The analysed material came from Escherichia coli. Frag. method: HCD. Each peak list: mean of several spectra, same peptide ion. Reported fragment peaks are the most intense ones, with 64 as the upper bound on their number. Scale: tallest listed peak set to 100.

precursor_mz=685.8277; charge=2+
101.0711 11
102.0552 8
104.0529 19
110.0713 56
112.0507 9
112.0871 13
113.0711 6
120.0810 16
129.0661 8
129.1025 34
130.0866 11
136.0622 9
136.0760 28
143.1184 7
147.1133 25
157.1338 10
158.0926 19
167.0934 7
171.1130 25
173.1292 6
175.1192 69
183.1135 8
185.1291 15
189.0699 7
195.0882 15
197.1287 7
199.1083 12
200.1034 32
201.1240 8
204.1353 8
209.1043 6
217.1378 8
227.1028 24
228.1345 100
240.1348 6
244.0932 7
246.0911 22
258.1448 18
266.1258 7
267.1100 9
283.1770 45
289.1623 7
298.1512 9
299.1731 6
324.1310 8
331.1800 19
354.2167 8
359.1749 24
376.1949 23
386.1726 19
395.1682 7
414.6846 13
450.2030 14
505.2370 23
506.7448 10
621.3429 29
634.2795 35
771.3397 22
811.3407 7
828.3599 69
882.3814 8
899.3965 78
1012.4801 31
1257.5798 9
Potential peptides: {"LGGMLAGHEESGGR": "99%"}
Chemical formula: C55H91N19O20S
Share of listed intensity explained: 67%
Backbone bonds with an ion: 11 of 13
Protein match: GMP reductase (guaC, P60560)
Protein's organism: Escherichia coli
Annotation:
101.07	internal-AG-CO
102.06	imm E
104.05	imm M
110.07	imm H
112.09	imm R-NH3
129.07	internal-AG
143.12	a2+
157.13	internal-LA-CO
158.09	y1-NH3+
167.09	internal-GH-CO
171.11	b2+
175.12	y1+
185.13	internal-LA
189.07	internal-GM
195.09	internal-GH
228.13	b3+
246.09	internal-GGM
266.13	internal-AGH
267.11	internal-HE
289.16	y3+
324.13	internal-GHE
331.18	a4+
359.17	b4+
376.19	y4+
386.17	y7++
395.17	internal-AGHE
414.68	y8++
450.20	y9++
505.24	y5+
506.74	y10++
634.28	y6+
771.34	y7+
811.34	y8-NH3+
828.36	y8+
899.40	y9+
1012.48	y10+